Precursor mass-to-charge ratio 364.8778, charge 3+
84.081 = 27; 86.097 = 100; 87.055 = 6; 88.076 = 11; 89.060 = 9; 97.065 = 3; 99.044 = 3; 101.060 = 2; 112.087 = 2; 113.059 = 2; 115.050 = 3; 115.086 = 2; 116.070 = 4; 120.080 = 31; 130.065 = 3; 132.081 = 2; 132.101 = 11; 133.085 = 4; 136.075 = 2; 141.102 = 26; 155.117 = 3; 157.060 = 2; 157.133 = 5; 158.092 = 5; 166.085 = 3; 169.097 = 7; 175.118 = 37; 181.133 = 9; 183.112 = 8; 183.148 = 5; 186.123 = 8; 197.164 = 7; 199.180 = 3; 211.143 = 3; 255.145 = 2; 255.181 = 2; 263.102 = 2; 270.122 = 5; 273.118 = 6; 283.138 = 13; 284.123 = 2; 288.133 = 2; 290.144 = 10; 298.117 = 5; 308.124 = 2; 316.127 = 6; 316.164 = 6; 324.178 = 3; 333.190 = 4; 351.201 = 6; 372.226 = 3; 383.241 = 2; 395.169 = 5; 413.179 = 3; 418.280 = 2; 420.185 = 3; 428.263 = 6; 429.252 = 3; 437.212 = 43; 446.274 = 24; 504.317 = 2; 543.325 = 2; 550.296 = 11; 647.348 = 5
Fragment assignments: y1 +R (175.118), y2 +D (290.144), y3 +F (437.212), y4 +L (550.296), y5 +P (647.348), y5 2+ (324.178), b1 +[+57.0215]-K (186.123), b2 +F (333.190), b3 +L (446.274), b4 +P (543.325), y1-NH3 (158.092), y2-NH3 (273.118), y3-NH3 (420.185), b2-NH3 (316.164), b3-H2O (428.263), a3 (418.280), int. LP-CO (183.148), int. LP (211.143), int. FD (263.102), immonium K-NH3 (84.081), immonium L/I (86.097), immonium R-NH3 (112.087), immonium F (120.080)
Possible sequences: {"[+57.0215]-KFLPLFDR": "85%", "something unlisted": "15%"}
Molecular formula: C53H81N13O12
Calculated mass: 1091.6128 Da
Error: -1.1 ppm

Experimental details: Sample details: material: liver. Digestion: trypsin. Fragmented using HCD.